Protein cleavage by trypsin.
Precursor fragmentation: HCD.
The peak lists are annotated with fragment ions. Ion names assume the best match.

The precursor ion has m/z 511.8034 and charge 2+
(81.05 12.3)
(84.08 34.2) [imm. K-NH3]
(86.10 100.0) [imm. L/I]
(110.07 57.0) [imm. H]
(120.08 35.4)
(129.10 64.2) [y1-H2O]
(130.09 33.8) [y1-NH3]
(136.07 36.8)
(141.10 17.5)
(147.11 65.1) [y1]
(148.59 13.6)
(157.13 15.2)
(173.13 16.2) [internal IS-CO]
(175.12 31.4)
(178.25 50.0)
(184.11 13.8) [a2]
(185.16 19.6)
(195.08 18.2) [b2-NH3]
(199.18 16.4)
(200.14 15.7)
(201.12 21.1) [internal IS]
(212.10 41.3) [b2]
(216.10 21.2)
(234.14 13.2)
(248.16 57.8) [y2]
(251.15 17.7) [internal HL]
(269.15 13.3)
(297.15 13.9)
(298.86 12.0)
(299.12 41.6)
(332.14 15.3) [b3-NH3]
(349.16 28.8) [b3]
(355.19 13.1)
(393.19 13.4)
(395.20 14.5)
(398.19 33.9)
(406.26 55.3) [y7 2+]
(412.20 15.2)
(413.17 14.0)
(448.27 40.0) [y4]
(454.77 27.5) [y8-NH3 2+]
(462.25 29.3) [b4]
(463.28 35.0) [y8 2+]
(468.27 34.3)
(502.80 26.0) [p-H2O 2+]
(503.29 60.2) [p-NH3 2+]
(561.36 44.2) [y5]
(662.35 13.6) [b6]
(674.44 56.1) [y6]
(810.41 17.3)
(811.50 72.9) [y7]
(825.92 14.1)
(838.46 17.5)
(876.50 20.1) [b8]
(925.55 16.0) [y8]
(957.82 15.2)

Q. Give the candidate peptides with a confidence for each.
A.
  PNHLISLTK (prob. 0.99)

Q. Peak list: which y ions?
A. y1, y2, y4, y5, y6, y7 and y8.

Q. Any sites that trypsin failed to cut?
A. Zero missed sites.

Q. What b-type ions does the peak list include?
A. b2, b3, b4, b6 and b8.